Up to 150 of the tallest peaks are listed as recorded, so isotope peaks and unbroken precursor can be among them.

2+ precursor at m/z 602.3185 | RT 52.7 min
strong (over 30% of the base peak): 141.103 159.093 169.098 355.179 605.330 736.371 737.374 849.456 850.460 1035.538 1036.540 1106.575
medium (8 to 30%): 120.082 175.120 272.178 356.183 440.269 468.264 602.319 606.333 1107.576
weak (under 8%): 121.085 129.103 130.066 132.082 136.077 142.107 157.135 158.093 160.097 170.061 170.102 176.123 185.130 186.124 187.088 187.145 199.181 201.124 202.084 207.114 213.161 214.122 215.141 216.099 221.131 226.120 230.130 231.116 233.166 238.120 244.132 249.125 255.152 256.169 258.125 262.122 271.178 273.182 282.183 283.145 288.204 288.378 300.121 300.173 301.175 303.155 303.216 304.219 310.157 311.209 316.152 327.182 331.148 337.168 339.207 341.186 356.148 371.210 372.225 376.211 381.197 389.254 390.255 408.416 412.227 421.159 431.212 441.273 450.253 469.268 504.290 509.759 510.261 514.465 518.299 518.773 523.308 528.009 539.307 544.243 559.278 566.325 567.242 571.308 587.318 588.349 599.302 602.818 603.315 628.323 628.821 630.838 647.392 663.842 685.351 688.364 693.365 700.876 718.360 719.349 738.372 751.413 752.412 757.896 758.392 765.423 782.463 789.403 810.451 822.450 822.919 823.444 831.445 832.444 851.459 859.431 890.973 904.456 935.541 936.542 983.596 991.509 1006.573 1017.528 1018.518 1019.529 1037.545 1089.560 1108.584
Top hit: PAWLMSETLR
How sure: 99%
Calculated monoisotopic mass: 1202.6118 Da
Bond coverage: 9 of 9
Protein's organism: Homo sapiens
Precursor neutral mass: 1202.622 Da
Order not shown by the fragments: none
Peak annotations: 175.120 y1, 288.204 y2, 389.254 y3, 518.299 y4, 605.330 y5, 736.371 y6, 849.456 y7, 1035.538 y8, 1106.575 y9, 169.098 b2, 355.179 b3, 468.264 b4, 599.302 b5, 158.093 y1-NH3, 271.178 y2-NH3, 372.225 y3-NH3, 587.318 y5-H2O, 718.360 y6-H2O, 719.349 y6-NH3, 831.445 y7-H2O, 1017.528 y8-H2O, 1018.518 y8-NH3, 509.759 y8-NH3++, 337.168 b3-H2O, 450.253 b4-H2O, 141.103 a2, 327.182 a3, 440.269 a4, 571.308 a5, 602.319 parent++, 187.145 int(TL-CO), 215.141 int(TL), 230.130 int(AW-CO), 258.125 int(AW), 272.178 int(WL-CO), 300.173 int(WL), 371.210 int(AWL), 431.212 int(WLM), 159.093 imm. W, 142.107 a2 M+1, 160.097 imm. W M+1, 170.102 b2 M+1, 176.123 y1 M+1, 273.182 int(WL-CO) M+1, 301.175 int(WL) M+1, 356.183 b3 M+1, 390.255 y3 M+1, 441.273 a4 M+1, 469.268 b4 M+1, 510.261 y8-NH3++ M+1, 602.818 parent++ M+1, 603.315 parent++ M+2, 606.333 y5 M+1, 737.374 y6 M+1, 738.372 y6 M+2, 832.444 y7-H2O M+1, 850.460 y7 M+1, 851.459 y7 M+2, 1019.529 y8-NH3 M+1, 1036.540 y8 M+1, 1037.545 y8 M+2, 1107.576 y9 M+1, 1108.584 y9 M+2

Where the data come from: Derived from Homo sapiens. Digestion of the proteins employed trypsin. Fragmentation: HCD.